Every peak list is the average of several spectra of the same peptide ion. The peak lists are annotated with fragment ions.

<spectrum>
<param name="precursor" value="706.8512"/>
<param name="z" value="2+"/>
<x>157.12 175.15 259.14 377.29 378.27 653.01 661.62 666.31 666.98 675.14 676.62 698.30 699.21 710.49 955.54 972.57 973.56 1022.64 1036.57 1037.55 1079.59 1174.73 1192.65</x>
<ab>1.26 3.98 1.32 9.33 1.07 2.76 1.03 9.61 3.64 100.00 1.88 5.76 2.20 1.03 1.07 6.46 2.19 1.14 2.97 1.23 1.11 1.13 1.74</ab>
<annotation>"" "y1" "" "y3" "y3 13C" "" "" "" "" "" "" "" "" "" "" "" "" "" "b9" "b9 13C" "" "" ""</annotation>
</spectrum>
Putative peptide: RSM(ox)GVVQFDTTR - strong
Modifications: oxidation on M3; Elemental formula: C58H97N19O20S; Share of listed intensity explained: 11%; Cleavages seen: 2 of 11; Residues whose order the peaks leave open: R1-D9

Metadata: Material from Zea mays was analysed. How were the ions fragmented? By HCD. Fragment tolerance: 0.5 m/z.